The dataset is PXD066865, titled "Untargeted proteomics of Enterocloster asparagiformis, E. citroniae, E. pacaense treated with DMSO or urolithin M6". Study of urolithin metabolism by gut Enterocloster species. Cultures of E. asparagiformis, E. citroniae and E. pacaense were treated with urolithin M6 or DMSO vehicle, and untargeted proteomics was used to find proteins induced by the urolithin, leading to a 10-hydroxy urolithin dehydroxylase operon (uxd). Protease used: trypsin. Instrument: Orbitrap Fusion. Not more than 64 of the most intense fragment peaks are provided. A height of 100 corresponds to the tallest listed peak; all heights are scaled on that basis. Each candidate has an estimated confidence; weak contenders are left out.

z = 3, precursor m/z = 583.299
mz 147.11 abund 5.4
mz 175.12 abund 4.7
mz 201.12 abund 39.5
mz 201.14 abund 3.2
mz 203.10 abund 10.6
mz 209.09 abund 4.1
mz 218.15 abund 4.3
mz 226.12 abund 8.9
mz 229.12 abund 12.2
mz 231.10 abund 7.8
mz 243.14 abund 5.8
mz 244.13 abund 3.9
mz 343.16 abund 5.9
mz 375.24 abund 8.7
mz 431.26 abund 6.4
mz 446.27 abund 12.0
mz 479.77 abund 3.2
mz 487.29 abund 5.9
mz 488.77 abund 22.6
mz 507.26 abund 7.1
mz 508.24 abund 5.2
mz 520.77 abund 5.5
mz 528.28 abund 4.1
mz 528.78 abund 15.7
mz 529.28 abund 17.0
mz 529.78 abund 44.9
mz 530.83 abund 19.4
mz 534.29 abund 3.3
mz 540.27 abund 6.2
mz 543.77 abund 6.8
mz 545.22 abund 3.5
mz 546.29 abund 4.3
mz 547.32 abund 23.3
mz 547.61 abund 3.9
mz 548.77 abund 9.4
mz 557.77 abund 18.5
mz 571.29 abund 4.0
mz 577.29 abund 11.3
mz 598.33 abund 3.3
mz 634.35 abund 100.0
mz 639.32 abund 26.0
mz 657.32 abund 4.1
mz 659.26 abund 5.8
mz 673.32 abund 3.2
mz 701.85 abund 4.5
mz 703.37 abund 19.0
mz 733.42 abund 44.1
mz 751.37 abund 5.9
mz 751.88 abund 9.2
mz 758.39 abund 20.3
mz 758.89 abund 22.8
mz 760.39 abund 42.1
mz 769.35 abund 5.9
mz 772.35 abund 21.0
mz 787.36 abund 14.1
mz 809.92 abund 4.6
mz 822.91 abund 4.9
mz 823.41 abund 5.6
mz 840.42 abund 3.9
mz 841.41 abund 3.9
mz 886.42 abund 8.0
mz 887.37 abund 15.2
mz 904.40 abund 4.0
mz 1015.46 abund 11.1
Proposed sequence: no reliable match
Precursor neutral mass: 1746.875 Da